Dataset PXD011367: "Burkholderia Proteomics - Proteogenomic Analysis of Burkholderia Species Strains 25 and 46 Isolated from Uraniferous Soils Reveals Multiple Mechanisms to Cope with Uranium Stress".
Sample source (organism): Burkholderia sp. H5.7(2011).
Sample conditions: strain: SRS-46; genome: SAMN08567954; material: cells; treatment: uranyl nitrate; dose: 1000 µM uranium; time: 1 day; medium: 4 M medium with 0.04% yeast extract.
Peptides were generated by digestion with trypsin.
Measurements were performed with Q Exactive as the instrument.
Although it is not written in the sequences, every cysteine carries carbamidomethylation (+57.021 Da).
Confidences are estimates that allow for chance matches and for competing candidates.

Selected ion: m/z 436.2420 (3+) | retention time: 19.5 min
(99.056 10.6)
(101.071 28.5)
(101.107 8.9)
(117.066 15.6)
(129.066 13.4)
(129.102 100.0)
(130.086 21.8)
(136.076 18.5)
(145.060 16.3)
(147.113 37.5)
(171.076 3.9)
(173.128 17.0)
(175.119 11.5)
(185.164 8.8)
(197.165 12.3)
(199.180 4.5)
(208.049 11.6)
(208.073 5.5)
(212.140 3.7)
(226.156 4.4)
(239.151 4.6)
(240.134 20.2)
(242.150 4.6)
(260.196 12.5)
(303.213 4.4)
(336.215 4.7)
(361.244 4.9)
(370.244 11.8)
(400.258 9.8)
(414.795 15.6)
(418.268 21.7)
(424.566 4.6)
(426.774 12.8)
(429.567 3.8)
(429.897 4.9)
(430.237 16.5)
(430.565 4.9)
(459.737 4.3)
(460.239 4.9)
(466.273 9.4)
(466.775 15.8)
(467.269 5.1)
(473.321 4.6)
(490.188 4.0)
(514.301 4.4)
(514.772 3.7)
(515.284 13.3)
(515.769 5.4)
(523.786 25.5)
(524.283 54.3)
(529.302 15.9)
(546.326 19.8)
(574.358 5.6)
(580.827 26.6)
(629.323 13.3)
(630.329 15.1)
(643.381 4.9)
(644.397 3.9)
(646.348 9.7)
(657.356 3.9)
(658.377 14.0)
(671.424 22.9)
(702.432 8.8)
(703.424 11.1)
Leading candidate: QSYEKPTAVRK
Est. probability: 99%
Next best: none in contention
Error: +0.1 ppm | Share of listed intensity explained: 38% | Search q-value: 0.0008 | From protein: 30S ribosomal protein S21 (rpsU, Q8VRF1) | Location: 36-46 | Neutral mass: 1305.704 Da | Residues whose order the peaks leave open: Q1-E4, A8-V9
Matched peaks: 101.07 [a1], 101.11 [Imm-K], 129.10 [y1-H2O], 130.09 [y1-NH3], 136.08 [Imm-Y], 147.11 [y1], 303.21 [y2], 336.22 [y6++], 400.26 [y7++], 430.24 [precursor-H2O+++], 430.57 [precursor-NH3+++], 473.32 [y4], 490.19 [b4-H2O], 574.36 [y5], 580.83 [y10-H2O++], 671.42 [y6]
Looks chimeric with: KQLSGDQQASLK (3+, m/z 434.90): 260.20 [y2], 370.24 [b3], 418.27 [y4], 514.30 [b5], 546.33 [y5], 629.32 [b6]